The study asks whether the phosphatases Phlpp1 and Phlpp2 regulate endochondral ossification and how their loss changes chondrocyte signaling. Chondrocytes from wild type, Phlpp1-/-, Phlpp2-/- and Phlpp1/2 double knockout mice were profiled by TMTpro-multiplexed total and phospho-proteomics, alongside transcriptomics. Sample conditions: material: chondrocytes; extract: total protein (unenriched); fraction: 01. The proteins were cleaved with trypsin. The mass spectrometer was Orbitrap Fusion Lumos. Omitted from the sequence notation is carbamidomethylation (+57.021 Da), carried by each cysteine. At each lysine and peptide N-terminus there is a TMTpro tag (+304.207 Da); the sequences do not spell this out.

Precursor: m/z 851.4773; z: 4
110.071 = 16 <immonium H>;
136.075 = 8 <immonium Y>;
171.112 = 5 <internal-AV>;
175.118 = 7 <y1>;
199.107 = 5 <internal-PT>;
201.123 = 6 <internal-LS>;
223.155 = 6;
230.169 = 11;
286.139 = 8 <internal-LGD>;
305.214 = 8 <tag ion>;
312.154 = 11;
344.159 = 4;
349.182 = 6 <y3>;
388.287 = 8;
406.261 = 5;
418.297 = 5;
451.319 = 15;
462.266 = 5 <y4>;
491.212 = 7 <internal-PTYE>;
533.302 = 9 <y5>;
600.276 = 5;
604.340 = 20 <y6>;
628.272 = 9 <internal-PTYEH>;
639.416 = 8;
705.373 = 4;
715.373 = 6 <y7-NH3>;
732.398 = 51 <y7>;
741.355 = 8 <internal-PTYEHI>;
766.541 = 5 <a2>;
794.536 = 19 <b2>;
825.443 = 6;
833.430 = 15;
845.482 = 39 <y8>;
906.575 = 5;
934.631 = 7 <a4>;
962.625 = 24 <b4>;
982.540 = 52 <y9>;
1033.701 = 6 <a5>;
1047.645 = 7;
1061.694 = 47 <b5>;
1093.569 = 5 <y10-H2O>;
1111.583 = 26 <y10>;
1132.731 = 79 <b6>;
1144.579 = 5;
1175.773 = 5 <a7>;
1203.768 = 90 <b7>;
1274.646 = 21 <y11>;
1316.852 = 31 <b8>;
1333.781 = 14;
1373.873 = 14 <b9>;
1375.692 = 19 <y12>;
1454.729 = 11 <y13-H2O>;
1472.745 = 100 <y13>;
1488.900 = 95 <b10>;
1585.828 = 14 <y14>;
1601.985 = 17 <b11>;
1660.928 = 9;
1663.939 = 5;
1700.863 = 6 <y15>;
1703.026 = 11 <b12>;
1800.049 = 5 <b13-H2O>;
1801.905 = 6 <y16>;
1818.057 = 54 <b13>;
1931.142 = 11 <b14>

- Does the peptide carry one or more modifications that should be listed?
  Negative.

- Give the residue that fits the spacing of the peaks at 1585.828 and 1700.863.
  Measured gap 115.035 versus residue mass 115.027: a match to aspartate (D).

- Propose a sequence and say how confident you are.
  GKPAVAALGDLTDLPTYEHIQAALSSR 99%